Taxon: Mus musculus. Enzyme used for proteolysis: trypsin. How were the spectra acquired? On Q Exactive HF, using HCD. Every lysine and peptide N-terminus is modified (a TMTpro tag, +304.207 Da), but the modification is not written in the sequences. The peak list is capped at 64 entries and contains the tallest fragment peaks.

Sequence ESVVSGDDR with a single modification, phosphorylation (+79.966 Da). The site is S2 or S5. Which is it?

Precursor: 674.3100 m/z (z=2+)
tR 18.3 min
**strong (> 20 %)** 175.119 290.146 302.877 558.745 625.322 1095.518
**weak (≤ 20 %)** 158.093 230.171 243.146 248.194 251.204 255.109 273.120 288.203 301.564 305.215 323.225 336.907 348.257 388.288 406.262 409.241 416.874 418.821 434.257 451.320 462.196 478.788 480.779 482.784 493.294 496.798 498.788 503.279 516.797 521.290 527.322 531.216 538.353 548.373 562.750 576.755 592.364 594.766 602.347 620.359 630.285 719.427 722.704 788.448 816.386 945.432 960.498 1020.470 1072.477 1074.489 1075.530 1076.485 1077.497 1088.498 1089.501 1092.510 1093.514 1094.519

Evidence: b2 at 521.290, b3 at 620.359 and b4 at 719.427. Fits S5. Does not fit S2. The site of modification is S5; the peptide is ESVVS[Phospho]GDDR.

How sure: secure
Fragment annotation:
158.09 → y1-NH3
175.12 → y1
273.12 → y2-NH3
290.15 → y2
305.22 → tag ion
406.26 → a1
434.26 → b1
462.20 → y4
493.29 → a2
503.28 → b2-H2O
521.29 → b2
531.22 → y5-H3PO4
592.36 → a3
602.35 → b3-H2O
620.36 → b3
625.32 → p-H3PO4 2+
630.29 → y6-H3PO4
719.43 → b4
788.45 → b5-H3PO4
816.39 → y8-H3PO4
960.50 → b7-H3PO4
1075.53 → b8-H3PO4